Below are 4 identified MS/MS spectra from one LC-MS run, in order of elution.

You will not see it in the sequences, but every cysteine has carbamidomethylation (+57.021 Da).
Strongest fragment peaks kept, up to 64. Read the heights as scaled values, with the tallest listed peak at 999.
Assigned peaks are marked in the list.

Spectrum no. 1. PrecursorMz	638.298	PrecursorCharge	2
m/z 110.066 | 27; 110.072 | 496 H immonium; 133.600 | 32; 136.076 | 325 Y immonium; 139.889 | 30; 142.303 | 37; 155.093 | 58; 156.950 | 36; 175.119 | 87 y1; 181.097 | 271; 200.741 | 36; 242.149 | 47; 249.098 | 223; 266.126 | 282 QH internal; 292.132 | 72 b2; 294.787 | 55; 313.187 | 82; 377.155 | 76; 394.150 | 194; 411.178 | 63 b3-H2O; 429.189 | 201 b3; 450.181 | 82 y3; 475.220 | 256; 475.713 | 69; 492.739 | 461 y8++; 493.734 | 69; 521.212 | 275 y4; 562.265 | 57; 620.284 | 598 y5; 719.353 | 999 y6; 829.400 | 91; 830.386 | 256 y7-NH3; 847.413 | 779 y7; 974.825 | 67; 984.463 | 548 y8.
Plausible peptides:
1. YQHQVVAN(+0.98)CR | secure
Backbone bonds with an ion: 7 of 9; Measured neutral mass: 1274.581 Da

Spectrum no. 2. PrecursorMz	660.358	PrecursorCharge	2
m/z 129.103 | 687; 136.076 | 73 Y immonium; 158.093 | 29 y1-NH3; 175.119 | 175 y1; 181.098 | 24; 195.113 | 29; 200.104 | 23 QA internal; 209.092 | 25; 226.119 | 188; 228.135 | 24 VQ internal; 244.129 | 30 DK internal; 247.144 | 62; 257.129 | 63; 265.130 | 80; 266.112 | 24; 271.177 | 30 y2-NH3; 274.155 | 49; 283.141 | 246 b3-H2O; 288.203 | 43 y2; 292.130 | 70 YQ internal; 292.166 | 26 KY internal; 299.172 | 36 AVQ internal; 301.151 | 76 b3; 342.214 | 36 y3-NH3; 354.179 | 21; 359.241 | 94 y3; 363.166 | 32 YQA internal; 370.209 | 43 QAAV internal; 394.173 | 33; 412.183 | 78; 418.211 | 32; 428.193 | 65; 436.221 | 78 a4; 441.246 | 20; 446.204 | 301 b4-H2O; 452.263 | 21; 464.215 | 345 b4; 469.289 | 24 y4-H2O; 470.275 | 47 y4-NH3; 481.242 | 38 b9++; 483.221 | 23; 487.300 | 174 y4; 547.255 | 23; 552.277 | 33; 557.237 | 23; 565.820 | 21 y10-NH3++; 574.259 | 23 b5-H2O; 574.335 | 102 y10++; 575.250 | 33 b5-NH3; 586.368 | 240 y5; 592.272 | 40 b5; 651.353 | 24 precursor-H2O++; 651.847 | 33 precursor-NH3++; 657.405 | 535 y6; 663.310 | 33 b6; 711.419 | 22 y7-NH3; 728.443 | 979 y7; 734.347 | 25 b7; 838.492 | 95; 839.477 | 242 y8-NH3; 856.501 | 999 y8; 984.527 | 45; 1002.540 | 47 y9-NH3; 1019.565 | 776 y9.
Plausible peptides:
1. GDKYQAAVQALR | secure
Backbone bonds with an ion: 10 of 11; Measured neutral mass: 1318.701 Da

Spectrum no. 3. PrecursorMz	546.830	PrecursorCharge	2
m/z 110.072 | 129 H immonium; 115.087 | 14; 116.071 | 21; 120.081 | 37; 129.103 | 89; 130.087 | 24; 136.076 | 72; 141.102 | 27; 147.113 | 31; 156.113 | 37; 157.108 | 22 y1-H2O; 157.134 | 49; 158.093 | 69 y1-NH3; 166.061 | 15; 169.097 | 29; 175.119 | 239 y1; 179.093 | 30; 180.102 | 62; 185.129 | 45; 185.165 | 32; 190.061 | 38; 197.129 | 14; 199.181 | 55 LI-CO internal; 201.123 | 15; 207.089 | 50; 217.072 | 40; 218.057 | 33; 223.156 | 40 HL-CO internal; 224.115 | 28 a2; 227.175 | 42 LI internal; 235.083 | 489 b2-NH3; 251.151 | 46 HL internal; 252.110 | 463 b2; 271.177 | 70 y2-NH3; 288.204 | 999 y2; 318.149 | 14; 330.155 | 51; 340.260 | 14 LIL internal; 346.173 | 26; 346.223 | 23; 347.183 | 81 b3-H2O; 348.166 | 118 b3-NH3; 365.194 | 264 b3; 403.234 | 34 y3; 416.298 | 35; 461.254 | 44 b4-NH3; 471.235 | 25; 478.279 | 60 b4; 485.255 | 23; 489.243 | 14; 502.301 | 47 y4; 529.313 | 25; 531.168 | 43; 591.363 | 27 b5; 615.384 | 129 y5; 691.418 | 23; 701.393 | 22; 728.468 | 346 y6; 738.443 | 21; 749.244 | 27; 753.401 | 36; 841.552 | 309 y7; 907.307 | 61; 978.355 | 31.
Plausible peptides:
1. NHLILVDLR | secure
Backbone bonds with an ion: 7 of 8; Measured neutral mass: 1091.645 Da

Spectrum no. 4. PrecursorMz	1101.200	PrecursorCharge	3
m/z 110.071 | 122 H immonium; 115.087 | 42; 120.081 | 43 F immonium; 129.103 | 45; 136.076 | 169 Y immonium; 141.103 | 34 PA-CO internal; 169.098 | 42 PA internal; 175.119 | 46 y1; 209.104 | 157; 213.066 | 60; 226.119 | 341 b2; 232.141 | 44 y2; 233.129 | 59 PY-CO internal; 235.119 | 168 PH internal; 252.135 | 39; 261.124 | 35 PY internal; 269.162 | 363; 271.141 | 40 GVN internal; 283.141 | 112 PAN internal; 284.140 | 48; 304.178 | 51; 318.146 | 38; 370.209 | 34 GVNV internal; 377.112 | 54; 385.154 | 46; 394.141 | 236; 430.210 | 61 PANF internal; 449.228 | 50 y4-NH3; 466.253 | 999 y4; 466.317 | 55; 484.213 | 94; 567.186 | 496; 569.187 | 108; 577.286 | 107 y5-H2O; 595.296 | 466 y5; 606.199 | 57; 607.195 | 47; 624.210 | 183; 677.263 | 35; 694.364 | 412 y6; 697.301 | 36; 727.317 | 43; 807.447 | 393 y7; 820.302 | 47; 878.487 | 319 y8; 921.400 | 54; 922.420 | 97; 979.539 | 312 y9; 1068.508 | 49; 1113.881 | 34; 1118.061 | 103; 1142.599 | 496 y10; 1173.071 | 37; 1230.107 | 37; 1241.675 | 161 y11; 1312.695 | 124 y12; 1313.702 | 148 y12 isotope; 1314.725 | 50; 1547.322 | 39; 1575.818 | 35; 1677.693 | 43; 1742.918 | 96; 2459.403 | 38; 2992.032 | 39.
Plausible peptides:
1. PQCWGVNVQPYSGSPANFAVYTALVEPHGR | probable
Backbone bonds with an ion: 12 of 29; Measured neutral mass: 3300.578 Da

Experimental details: The analysed material came from Homo sapiens. Fragmented using HCD.